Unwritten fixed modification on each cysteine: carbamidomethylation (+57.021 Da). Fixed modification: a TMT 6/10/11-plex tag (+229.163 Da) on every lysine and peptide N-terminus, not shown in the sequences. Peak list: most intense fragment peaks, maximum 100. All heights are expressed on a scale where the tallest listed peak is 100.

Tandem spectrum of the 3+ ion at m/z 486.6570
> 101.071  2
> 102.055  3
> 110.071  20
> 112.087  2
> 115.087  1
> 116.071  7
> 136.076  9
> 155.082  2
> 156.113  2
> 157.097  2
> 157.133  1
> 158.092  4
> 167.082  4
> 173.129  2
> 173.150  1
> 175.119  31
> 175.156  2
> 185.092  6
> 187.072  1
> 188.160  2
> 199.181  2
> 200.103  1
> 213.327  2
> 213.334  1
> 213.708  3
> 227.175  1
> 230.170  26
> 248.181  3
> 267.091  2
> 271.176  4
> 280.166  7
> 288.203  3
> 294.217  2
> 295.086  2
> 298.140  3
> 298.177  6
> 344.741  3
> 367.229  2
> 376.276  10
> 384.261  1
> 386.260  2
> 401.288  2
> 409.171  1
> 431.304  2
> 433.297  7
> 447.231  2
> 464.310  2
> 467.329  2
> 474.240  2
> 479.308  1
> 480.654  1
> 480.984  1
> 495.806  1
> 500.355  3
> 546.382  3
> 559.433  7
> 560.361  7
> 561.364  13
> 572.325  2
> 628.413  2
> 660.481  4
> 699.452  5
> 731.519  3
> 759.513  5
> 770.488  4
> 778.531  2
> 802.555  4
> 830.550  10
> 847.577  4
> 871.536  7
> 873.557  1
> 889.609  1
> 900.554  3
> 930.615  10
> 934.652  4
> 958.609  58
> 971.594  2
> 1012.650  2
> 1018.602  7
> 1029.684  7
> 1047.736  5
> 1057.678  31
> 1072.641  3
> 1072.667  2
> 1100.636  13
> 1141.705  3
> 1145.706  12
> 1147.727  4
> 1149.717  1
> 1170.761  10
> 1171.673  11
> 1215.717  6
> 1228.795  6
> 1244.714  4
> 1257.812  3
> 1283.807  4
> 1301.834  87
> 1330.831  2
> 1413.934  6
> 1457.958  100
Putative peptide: KTAAQVLIR
Posterior probability: 99%
Theoretical neutral mass: 1456.9495 Da
Precursor mass error: -0.2 ppm
Stretches of unproven order: none
Fragment assignments: immonium Q = 101.07 | immonium R-NH3 = 112.09 | y1-NH3 = 158.09 | y1 = 175.12 | whole tag = 230.17 | y2-NH3 = 271.18 | y2 = 288.20 | b1²⁺ = 294.22 | b2²⁺ = 344.74 | y3-NH3 = 384.26 | y3 = 401.29 | p-H2O³⁺ = 480.65 | p-NH3³⁺ = 480.98 | y4 = 500.36 | a1 = 559.43 | y5 = 628.41 | a2 = 660.48 | y6 = 699.45 | a3 = 731.52 | b3 = 759.51 | y7 = 770.49 | a4 = 802.56 | b4 = 830.55 | y8 = 871.54 | a5 = 930.62 | b5 = 958.61 | a6 = 1029.68 | b6 = 1057.68 | b7 = 1170.76 | p = 1457.96

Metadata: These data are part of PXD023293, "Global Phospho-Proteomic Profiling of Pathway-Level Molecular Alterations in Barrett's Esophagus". The biological material was derived from Homo sapiens. The sample: material: esophageal biopsy; multiplexed: Barrett's esophagus, paired adjacent normal and non-Barrett's control biopsies. The protease used was trypsin. The peptides were measured on Q Exactive HF-X. Fragment m/z values are singly charged equivalents where a charge could be assigned, and as recorded otherwise.